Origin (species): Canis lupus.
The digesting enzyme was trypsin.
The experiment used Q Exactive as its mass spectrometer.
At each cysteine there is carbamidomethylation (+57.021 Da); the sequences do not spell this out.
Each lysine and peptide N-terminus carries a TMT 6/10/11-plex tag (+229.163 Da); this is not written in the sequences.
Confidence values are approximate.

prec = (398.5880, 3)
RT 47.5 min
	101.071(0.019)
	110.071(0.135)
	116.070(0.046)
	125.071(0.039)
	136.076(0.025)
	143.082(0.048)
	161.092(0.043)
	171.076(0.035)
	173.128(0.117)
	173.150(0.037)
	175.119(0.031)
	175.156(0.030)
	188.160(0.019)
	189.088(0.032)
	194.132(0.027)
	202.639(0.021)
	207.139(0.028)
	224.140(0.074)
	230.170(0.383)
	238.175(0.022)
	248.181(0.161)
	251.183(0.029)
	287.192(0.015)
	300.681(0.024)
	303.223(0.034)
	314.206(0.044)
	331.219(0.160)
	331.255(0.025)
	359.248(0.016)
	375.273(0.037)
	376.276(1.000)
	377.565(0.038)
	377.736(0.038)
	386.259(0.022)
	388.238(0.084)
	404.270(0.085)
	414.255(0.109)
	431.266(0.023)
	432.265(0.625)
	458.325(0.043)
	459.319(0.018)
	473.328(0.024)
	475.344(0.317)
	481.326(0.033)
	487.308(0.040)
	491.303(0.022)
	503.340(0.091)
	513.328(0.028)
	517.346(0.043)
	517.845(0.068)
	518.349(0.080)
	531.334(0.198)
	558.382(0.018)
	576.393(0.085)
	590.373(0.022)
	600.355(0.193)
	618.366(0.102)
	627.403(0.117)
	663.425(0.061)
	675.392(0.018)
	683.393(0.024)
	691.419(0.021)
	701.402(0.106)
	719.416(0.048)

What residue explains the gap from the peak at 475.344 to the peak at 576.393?
It works out to 101.049, which fits threonine (T) (residue mass 101.048).

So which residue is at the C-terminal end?
Residue: lysine (K).

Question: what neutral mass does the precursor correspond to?
Mass (neutral) 1192.742 Da, computed as (m/z − 1.00728) × 3.

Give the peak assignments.
161.092  int ST-CO
171.076  int ST-H2O
189.088  int ST
230.170  whole tag
238.175  y(2)²⁺
303.223  a(1)
331.219  b(1)
359.248  y(1)-NH3
376.276  y(1)
404.270  a(2)
414.255  b(2)-H2O
432.265  b(2)
475.344  y(2)
503.340  a(3)
513.328  b(3)-H2O
531.334  b(3)
558.382  y(3)-H2O
576.393  y(3)
590.373  a(4)
600.355  b(4)-H2O
618.366  b(4)
663.425  y(4)
691.419  a(5)
701.402  b(5)-H2O
719.416  b(5)

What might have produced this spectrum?
1. TTVSTVK, firm